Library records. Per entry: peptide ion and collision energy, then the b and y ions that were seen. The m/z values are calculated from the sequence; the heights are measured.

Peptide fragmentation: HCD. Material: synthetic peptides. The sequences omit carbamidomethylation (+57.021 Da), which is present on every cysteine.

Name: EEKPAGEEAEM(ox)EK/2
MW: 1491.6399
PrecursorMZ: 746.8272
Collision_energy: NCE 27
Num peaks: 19
147.113 2 y1
259.092 4 b2
387.187 6 b3
423.191 6 y3
552.233 3 y4
553.737 14 y10^2
609.253 4 b11^2
612.299 2 b6
617.785 41 y11^2
623.271 5 y5
682.306 12 y12^2
741.341 2 b7
752.313 4 y6
938.377 9 y8
1009.414 8 y9
1070.464 3 b10
1106.467 100 y10
1234.562 3 y11
1346.542 3 b12

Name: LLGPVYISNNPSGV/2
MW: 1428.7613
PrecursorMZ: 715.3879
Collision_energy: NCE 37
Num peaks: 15
118.086 13 y1
175.108 17 y2
227.175 21 b2
262.140 20 y3
284.197 9 b3
359.193 100 y4
381.250 3 b4
473.235 5 y5
480.318 14 b5
643.381 32 b6
674.310 4 y7
756.465 10 b7
843.497 3 b8
957.540 4 b9
1071.583 9 b10

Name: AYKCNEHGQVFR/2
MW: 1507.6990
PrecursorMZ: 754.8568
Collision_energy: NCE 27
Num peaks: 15
175.119 19 y1
322.187 19 y2
421.256 12 y3
523.233 16 b4
573.759 19 y9^2
606.336 39 y5
637.807 100 y10^2
719.338 27 y11^2
743.395 37 y6
766.319 11 b6
903.378 21 b7
986.480 30 y8
1146.511 62 y9
1187.526 14 b10
1274.606 18 y10

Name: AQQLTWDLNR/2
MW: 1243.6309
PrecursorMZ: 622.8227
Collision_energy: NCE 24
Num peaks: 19
175.119 4 y1
200.103 66 b2
289.162 10 y2
328.162 50 b3
352.180 1 y5^2
402.246 13 y3
402.704 2 y6^2
441.246 24 b4
517.273 30 y4
523.275 24 y8^2
542.293 12 b5
587.304 5 y9^2
703.352 56 y5
728.373 3 b6
804.400 100 y6
843.400 1 b7
917.484 67 y7
956.484 2 b8
1045.542 89 y8

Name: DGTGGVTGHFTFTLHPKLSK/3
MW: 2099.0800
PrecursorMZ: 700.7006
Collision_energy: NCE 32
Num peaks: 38
147.113 12 y1
173.056 20 b2
234.145 15 y2
274.103 21 b3
331.125 4 b4
347.229 17 y3
355.221 9 y6^2
388.146 13 b5
411.763 3 y7^2
462.287 3 y8^2
475.324 8 y4
487.215 4 b6
535.821 3 y9^2
572.377 100 y5
586.345 3 y10^2
588.262 3 b7
639.791 1 b13^2
659.880 8 y11^2
709.436 24 y6
728.409 18 y12^2
756.920 24 y13^2
764.863 4 b15^2
782.343 3 b9
807.444 57 y14^2
822.520 8 y7
856.978 15 y15^2
885.489 29 y16^2
913.999 63 y17^2
923.567 12 y8
964.523 9 y18^2
977.495 5 b19^2
1070.636 8 y9
1171.683 16 y10
1177.527 1 b12
1278.575 3 b13
1318.752 13 y11
1391.659 3 b14
1528.718 1 b15

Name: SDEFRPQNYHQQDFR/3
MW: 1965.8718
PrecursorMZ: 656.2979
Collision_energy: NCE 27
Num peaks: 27
175.119 3 y1
203.066 4 b2
322.187 69 y2
332.109 1 b3
415.699 7 y6^2
437.214 2 y3
487.720 3 b8^2
497.230 2 y7^2
554.252 1 y8^2
565.273 5 y4
569.252 2 b9^2
635.278 5 b5
637.781 10 b10^2
666.808 6 y10^2
693.331 14 y5
701.810 9 b11^2
744.858 2 y11^2
765.840 4 b12^2
818.392 6 y12^2
823.353 100 b13^2
830.390 8 y6
860.390 2 b7
882.914 7 y13^2
940.427 3 y14^2
974.433 6 b8
1137.496 7 b9
1274.555 3 b10

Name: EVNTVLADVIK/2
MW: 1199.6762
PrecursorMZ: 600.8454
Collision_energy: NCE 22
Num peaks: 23
147.113 9 y1
229.118 29 b2
260.197 6 y2
343.161 9 b3
359.265 4 y3
379.245 1 y7^2
429.768 2 y8^2
444.209 12 b4
474.292 12 y4
486.790 11 y9^2
536.324 2 y10^2
543.277 11 b5
545.329 35 y5
656.361 2 b6
658.413 100 y6
727.398 1 b7
757.482 27 y7
842.425 1 b8
858.529 13 y8
941.494 1 b9
972.572 30 y9
1054.578 1 b10
1071.641 1 y10